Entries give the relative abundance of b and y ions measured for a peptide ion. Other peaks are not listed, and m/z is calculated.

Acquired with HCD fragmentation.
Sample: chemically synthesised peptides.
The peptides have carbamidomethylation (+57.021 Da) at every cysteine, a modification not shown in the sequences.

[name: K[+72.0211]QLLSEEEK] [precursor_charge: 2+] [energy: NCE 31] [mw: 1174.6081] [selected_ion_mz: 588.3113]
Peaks
147.113[66%] <y1>
276.155[34%] <y2>
311.140[1%] <y5++>
329.182[81%] <b2>
405.198[9%] <y3>
424.224[5%] <y7++>
442.266[27%] <b3>
488.253[11%] <y8++>
534.241[6%] <y4>
555.350[8%] <b4>
621.273[27%] <y5>
642.382[1%] <b5>
734.357[43%] <y6>
771.425[13%] <b6>
847.441[100%] <y7>
975.499[26%] <y8>

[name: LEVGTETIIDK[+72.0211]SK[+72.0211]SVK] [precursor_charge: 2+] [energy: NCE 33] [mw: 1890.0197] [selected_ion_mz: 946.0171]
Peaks
147.113[40%] <y1>
243.134[100%] <b2>
246.181[7%] <y2>
333.213[17%] <y3>
342.202[6%] <b3>
533.329[25%] <y4>
620.361[28%] <y5>
820.477[25%] <y6>
935.504[42%] <y7>
1048.589[44%] <y8>
1161.672[18%] <y9>
1262.720[17%] <y10>
1391.763[6%] <y11>

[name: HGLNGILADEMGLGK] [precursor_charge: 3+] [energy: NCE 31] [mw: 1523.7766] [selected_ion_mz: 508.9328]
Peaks
147.113[22%] <y1>
159.113[3%] <y3++>
195.088[9%] <b2>
204.134[19%] <y2>
211.611[3%] <b4++>
308.172[6%] <b3>
317.218[15%] <y3>
374.240[22%] <y4>
410.697[3%] <y8++>
422.215[11%] <b4>
479.236[100%] <b5>
505.280[19%] <y5>
523.781[2%] <y10++>
592.320[84%] <b6>
634.323[22%] <y6>
705.404[19%] <b7>
749.350[45%] <y7>
776.441[7%] <b8>
820.387[56%] <y8>
891.468[2%] <b9>
933.471[25%] <y9>
1208.573[2%] <b12>

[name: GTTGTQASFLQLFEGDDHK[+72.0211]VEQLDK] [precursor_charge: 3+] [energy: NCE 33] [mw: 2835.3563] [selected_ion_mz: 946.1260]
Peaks
147.113[49%] <y1>
159.076[23%] <b2>
262.140[45%] <y2>
375.224[22%] <y3>
503.282[15%] <y4>
617.289[100%] <b7>
632.325[28%] <y5>
731.393[17%] <y6>
742.847[12%] <y12++>
816.381[15%] <y13++>
872.923[10%] <y14++>
931.509[17%] <y7>
936.952[7%] <y15++>
964.473[17%] <b10>
993.494[16%] <y16++>
1067.029[10%] <y17++>
1068.568[23%] <y8>
1110.545[13%] <y18++>
1146.063[18%] <y19++>
1183.595[19%] <y9>
1355.644[37%] <y11>
1484.686[33%] <y12>
1631.755[28%] <y13>
1744.839[13%] <y14>

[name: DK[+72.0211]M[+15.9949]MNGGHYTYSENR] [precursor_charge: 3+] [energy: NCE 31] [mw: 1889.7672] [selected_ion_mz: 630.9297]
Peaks
175.119[87%] <y1>
289.162[67%] <y2>
316.150[100%] <b2>
418.204[19%] <y3>
463.186[31%] <b3>
466.709[4%] <y7++>
505.237[33%] <y4>
535.239[29%] <y8++>
563.749[14%] <y9++>
592.260[28%] <y10++>
594.226[1%] <b4>
649.281[45%] <y11++>
668.300[37%] <y5>
714.802[53%] <y12++>
769.348[68%] <y6>
788.319[58%] <y13++>
822.312[4%] <b7>
932.411[73%] <y7>
1069.470[18%] <y8>
1122.434[3%] <b9>
1126.491[2%] <y9>
1183.513[20%] <y10>
1297.556[16%] <y11>

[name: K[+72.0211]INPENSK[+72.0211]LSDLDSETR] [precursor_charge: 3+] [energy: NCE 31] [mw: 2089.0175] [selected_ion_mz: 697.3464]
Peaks
175.119[48%] <y1>
276.167[31%] <y2>
314.207[25%] <b2>
327.676[2%] <b5++>
360.680[1%] <y6++>
405.209[5%] <y3>
418.193[3%] <y7++>
428.250[32%] <b3>
461.709[3%] <y8++>
492.241[52%] <y4>
525.303[2%] <b4>
607.268[38%] <y5>
628.330[17%] <b10++>
654.346[26%] <b5>
720.352[29%] <y6>
742.386[5%] <b12++>
768.389[18%] <b6>
831.894[1%] <y14++>
835.379[43%] <y7>
855.421[30%] <b7>
888.916[1%] <y15++>
922.411[100%] <y8>
945.458[1%] <y16++>
958.460[1%] <b16++>
1035.495[79%] <y9>
1055.537[10%] <b8>
1235.611[6%] <y10>
1322.643[1%] <y11>
1565.729[1%] <y13>

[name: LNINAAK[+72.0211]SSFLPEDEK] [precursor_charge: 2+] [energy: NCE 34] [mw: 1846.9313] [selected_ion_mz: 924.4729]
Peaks
147.113[6%] <y1>
228.134[46%] <b2>
276.155[10%] <y2>
341.218[5%] <b3>
391.182[11%] <y3>
455.261[3%] <b4>
520.225[4%] <y4>
526.251[1%] <y9++>
526.298[6%] <b5>
597.336[4%] <b6>
617.278[100%] <y5>
730.362[15%] <y6>
797.452[2%] <b7>
877.430[5%] <y7>
964.462[10%] <y8>
1051.494[25%] <y9>
1251.610[13%] <y10>
1322.647[13%] <y11>
1393.685[7%] <y12>
1507.728[8%] <y13>
1620.812[1%] <y14>

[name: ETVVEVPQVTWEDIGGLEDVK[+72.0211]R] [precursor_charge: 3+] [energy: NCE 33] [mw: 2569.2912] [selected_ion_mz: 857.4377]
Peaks
175.119[25%] <y1>
231.098[6%] <b2>
330.166[14%] <b3>
375.235[10%] <y2>
429.234[12%] <b4>
473.254[3%] <y8++>
474.303[20%] <y3>
558.277[18%] <b5>
589.330[22%] <y4>
657.345[13%] <b6>
718.373[24%] <y5>
831.457[11%] <y6>
882.457[7%] <b8>
888.479[32%] <y7>
945.500[100%] <y8>
957.484[7%] <y16++>
981.525[5%] <b9>
1058.584[18%] <y9>
1082.573[3%] <b10>
1173.611[29%] <y10>
1302.654[19%] <y11>
1488.733[11%] <y12>
1589.781[10%] <y13>
1688.849[5%] <y14>

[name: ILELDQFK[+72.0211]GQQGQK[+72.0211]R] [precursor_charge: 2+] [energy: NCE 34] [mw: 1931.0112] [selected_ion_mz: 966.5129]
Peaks
175.119[22%] <y1>
227.175[48%] <b2>
356.218[35%] <b3>
375.235[13%] <y2>
469.302[2%] <b4>
503.294[7%] <y3>
560.315[34%] <y4>
584.329[4%] <b5>
688.374[21%] <y5>
712.388[2%] <b6>
732.365[1%] <y11++>
816.432[11%] <y6>
859.456[2%] <b7>
873.454[100%] <y7>
1059.572[1%] <b8>
1073.570[61%] <y8>
1220.638[47%] <y9>
1348.697[25%] <y10>
1463.724[35%] <y11>
1576.808[12%] <y12>
1705.850[7%] <y13>
1818.934[1%] <y14>